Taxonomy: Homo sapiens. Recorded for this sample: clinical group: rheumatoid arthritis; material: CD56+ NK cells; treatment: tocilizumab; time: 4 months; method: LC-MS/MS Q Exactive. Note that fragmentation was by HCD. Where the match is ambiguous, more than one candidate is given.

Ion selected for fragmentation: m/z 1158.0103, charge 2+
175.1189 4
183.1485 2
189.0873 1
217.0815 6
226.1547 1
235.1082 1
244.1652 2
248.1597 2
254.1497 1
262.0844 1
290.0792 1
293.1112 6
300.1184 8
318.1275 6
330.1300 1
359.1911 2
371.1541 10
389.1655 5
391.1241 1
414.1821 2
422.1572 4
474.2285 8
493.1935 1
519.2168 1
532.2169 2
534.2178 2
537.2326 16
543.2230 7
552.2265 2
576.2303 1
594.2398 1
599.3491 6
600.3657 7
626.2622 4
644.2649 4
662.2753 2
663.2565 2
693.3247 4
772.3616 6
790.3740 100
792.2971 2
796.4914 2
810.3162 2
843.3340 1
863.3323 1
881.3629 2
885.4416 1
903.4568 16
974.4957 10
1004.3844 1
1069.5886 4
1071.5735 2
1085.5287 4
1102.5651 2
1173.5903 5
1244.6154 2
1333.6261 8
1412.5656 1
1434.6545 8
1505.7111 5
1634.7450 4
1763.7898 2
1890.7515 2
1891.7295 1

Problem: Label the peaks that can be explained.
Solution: 248.1597 (y2); 537.2326 (y4); 693.3247 (y6); 790.3740 (y7); 903.4568 (y8); 974.4957 (y9); 1102.5651 (y10); 1173.5903 (y11); 1333.6261 (y12); 1434.6545 (y13); 1505.7111 (y14); 1634.7450 (y15); 1763.7898 (y16); 217.0815 (b2); 318.1275 (b3); 389.1655 (b4); 552.2265 (b5); 810.3162 (b7); 881.3629 (b8); 1412.5656 (b13); 359.1911 (y3-18); 519.2168 (y4-18); 772.3616 (y7-18); 885.4416 (y8-18); 1085.5287 (y10-17); 300.1184 (b3-18); 371.1541 (b4-18); 534.2178 (b5-18); 663.2565 (b6-18); 792.2971 (b7-18); 863.3323 (b8-18); 189.0873 (a2); 235.1082 (internal AY); 254.1497 (internal PGV); 262.0844 (internal TC[Carbamidomethyl]); 290.0792 (internal C[Carbamidomethyl]E); 293.1112 (internal YE); 330.1300 (internal EEA); 391.1241 (internal C[Carbamidomethyl]ET); 414.1821 (internal PGVC[Carbamidomethyl]); 422.1572 (internal YEE); 493.1935 (internal AYEE); 543.2230 (internal PGVC[Carbamidomethyl]E); 644.2649 (internal PGVC[Carbamidomethyl]ET)

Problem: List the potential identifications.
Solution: SETAYEEATC[Carbamidomethyl]AQALPGVC[Carbamidomethyl]ETK, almost certain, 99%

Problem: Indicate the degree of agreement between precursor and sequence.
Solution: The calculated m/z comes out at 1158.0119, for an error of -1.4 ppm.

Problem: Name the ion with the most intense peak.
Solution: m/z 790.3740: y7, the last 7 residues (PGVCETK), charge 1+.